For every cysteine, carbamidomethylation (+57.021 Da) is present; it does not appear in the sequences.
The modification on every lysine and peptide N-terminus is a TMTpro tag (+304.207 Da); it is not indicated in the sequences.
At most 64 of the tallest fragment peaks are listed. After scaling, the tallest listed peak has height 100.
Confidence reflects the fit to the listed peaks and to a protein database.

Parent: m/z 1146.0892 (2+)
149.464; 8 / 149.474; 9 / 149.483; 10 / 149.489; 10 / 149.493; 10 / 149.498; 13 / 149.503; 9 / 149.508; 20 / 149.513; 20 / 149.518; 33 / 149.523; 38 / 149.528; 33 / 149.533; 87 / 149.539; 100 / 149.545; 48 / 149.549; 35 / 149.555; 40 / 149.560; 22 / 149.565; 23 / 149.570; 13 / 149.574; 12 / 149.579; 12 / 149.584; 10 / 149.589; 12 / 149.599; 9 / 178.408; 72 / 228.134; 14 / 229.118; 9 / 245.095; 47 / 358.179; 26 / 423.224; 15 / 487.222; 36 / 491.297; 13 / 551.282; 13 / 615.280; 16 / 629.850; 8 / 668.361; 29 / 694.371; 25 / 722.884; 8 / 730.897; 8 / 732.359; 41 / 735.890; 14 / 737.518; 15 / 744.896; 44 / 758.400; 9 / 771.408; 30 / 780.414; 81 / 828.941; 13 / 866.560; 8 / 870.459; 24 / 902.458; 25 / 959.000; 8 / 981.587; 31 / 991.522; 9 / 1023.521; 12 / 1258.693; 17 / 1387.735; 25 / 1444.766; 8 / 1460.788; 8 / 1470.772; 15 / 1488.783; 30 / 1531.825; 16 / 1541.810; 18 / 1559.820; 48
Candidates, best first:
1. KEDYNETAPM(+15.99)LEQV, probability 0.99
Modifications: oxidation on M10
Molecular formula: C87[13C]14H161N19[15N]4O34S
Matched intensity: 41%
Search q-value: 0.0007
Species: Homo sapiens
Precursor neutral mass: 2290.164 Da
Stretches of unproven order: Y4-N5, Q13-V14
Fragment assignments: y6 732.359; b1 737.518; b2 866.560; b3 981.587; b5 1258.693; b6 1387.735; b7 1488.783; b7++ 744.896; b8 1559.820; b8++ 780.414; b9++ 828.941; b10++ 902.458; b11++ 959.000; b12++ 1023.521; y2-H2O 228.134; y2-NH3 229.118; y6-CH4SO 668.361; b7-H2O 1470.772; b7-H2O++ 735.890; b8-H2O 1541.810; b8-H2O++ 771.408; a7 1460.788; a8 1531.825; internal PM(+15.99)L 358.179; internal PM(+15.99)LE 487.222; internal PM(+15.99)LEQ 615.280

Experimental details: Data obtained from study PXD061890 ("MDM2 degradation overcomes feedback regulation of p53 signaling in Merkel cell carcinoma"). The sample derives from Homo sapiens. For digestion, trypsin was used. Fragment spectra were generated by HCD and measured on Orbitrap Fusion Lumos.